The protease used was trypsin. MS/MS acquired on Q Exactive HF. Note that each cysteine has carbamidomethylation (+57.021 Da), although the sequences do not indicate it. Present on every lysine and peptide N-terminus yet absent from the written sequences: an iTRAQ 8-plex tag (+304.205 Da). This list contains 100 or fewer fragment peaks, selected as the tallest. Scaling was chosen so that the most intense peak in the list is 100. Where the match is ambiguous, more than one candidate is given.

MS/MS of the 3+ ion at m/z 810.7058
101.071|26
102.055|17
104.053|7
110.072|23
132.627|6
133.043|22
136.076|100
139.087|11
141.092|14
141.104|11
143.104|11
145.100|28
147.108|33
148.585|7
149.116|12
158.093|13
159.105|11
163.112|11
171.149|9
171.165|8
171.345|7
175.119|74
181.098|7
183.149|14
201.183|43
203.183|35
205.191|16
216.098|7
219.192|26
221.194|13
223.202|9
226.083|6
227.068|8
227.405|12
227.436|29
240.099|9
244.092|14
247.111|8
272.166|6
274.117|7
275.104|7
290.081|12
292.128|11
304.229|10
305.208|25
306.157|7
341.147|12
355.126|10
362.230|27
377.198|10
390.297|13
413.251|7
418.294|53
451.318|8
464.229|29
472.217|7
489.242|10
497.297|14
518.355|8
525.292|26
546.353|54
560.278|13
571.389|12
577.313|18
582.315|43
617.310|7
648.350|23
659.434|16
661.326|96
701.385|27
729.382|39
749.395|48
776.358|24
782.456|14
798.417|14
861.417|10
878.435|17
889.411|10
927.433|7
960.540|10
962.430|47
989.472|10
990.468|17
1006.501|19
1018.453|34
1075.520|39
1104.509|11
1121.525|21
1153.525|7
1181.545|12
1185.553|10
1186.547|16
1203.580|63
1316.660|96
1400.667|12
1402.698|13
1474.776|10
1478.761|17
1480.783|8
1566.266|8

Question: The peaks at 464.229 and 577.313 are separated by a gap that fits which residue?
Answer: With a residue mass of 113.084, leucine or isoleucine (L/I) matches the gap of 113.084.

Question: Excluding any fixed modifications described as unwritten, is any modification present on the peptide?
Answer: No, there is none to report.

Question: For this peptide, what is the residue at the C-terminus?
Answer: R = arginine.

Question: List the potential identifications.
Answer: GYGFCEYQDQETALSAMR
Conf.: 99%

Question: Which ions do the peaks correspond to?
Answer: 175.119 is y1 | 306.157 is y2 | 377.198 is y3 | 464.229 is y4 | 577.313 is y5 | 648.350 is y6 | 749.395 is y7 | 878.435 is y8 | 1006.501 is y9 | 1121.525 is y10 | 362.230 is b1 | 525.292 is b2 | 582.315 is b3 | 729.382 is b4 | 889.411 is b5 | 1018.453 is b6 | 1181.545 is b7 | 158.093 is y1-17 | 560.278 is y5-17 | 861.417 is y8-17 | 989.472 is y9-17 | 1104.509 is y10-17 | 497.297 is a2 | 990.468 is a6 | 1153.525 is a7 | 101.071 is imm Q | 102.055 is imm E | 104.053 is imm M | 133.043 is imm C(cam) | 136.076 is imm Y
Likely co-fragmented peptide: LQIWDTAGQER, 2+, precursor 810.93. Ions: 489.242 is y4 | 546.353 is b2 | 659.434 is b3 | 661.326 is y6 | 960.540 is b5 | 962.430 is y8 | 1075.520 is y9 | 1203.580 is y10